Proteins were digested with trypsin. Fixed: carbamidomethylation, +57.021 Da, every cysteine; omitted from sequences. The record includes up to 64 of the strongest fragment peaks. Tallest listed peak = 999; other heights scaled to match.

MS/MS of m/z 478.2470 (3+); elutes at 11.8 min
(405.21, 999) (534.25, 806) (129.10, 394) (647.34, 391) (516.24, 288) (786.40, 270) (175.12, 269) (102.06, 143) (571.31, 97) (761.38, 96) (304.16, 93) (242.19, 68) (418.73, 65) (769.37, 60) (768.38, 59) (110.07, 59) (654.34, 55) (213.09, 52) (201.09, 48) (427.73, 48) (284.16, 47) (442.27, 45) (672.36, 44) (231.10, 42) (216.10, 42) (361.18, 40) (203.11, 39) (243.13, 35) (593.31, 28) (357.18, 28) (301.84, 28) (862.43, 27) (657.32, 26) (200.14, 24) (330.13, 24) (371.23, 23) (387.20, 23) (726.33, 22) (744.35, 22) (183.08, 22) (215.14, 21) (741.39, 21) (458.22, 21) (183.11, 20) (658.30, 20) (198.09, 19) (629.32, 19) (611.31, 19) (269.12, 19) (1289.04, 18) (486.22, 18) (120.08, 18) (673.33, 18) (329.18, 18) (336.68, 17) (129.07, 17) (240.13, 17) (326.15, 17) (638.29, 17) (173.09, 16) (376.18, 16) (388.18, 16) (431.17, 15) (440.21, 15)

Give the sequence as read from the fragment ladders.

Given a precursor m/z of 478.2470 and a charge of 3+, the neutral mass equals 1431.719 Da.

y series, reading in from the C-terminus, initial value water plus a proton (19.018):
y1 175.12: +156.10 = R
y2 304.16: +129.04 = E
y3 405.21: +101.05 = T
y4 534.25: +129.04 = E
y5 647.34: +113.09 = L/I
y6 761.38: +114.04 = N
y7 862.43: +101.05 = T
Whole peptide (MH+) minus the last y ion: 570.30 = an open gap

For the b series, read from the N-terminus and start from a proton (1.007):
b2 242.19: +241.18 = a gap (could be K + L/I, in either order)
b3 371.23: +129.04 = E
b4 442.27: +71.04 = A
b5 571.31: +129.04 = E
b6 672.36: +101.05 = T
b7 786.40: +114.04 = N

Result: {241.18}EAETNLETER, incomplete where a mass is shown. Each L may be isoleucine.

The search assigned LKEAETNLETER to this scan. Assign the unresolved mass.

LK accounts for the 241.18 gap (calc. 241.179).
Its calculated mass is 1431.721 Da, and the precursor gives 1431.719.

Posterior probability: 95%
Annotated peaks:
102.06 immonium E
173.09 internal EA-CO
175.12 y1
183.08 internal EA-H2O
198.09 internal TN-H2O
201.09 internal EA
203.11 y3 2+
213.09 internal ET-H2O
215.14 internal LE-CO
216.10 internal TN
231.10 internal ET
242.19 b2
243.13 internal LE
304.16 y2
329.18 internal KEA
330.13 internal EAE
336.68 b6 2+
357.18 internal NLE
371.23 b3
387.20 y3-H2O
388.18 y3-NH3
405.21 y3
442.27 b4
458.22 internal KEAE
516.24 y4-H2O
534.25 y4
571.31 b5
629.32 y5-H2O
647.34 y5
654.34 b6-H2O
672.36 b6
744.35 y6-NH3
761.38 y6
769.37 b7-NH3
786.40 b7
862.43 y7